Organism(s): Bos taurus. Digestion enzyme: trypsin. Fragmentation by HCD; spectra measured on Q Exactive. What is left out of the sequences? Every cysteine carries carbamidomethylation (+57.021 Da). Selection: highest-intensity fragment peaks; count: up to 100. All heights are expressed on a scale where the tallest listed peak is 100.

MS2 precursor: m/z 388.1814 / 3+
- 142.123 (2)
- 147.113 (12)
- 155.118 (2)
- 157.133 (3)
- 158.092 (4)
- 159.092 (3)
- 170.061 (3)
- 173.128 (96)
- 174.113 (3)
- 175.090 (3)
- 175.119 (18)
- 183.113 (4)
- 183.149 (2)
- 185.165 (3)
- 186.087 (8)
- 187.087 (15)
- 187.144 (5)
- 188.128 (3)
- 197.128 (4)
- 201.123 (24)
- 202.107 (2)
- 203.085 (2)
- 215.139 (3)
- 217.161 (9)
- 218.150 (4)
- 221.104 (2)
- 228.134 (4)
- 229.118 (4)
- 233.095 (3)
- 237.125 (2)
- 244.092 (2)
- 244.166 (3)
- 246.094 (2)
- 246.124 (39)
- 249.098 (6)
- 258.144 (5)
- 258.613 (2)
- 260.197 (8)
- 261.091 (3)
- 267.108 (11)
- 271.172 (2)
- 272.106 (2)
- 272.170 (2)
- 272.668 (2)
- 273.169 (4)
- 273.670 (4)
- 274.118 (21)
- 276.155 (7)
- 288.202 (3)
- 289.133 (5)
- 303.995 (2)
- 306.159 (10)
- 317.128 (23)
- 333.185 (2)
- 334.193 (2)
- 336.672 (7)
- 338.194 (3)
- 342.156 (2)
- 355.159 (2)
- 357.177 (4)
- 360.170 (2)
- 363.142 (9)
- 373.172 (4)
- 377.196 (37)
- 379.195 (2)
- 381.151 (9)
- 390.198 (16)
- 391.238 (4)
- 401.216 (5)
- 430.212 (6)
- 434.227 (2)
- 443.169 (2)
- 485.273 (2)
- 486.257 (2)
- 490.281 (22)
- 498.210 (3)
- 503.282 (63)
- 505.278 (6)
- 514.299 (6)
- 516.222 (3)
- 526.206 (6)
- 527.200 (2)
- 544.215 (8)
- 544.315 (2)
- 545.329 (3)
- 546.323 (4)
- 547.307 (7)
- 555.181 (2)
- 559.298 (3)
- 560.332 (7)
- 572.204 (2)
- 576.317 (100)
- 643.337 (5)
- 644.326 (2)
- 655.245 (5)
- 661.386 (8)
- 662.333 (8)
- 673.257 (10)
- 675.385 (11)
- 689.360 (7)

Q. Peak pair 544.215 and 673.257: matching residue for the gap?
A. The gap amounts to 129.042; the matching residue is glutamate (E) at residue mass 129.043.

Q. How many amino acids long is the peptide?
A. Length: 9 residues.

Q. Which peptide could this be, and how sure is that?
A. EHNYEIAMR (confidence 99%)

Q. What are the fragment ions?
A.
- 377.196: y(3)
- 490.281: y(4)
- 175.119: y(1)
- 267.108: b(2)
- 673.257: b(5)
- 306.159: y(2)
- 381.151: b(3)
- 363.142: b(3)-18
- 544.215: b(4)
- 526.206: b(4)-18
- 249.098: b(2)-18
- 655.245: b(5)-18
- 289.133: y(2)-17
- 158.092: y(1)-17
- 516.222: a(4)
- 360.170: y(3)-17
Probable second peptide in the scan: TVANMIK, charge 2, m/z 388.72; its peaks: y(1) 147.113, b(2) 201.123, y(2) 260.197, y(3) 391.238, y(4) 505.278, y(5) 576.317, y(6) 675.385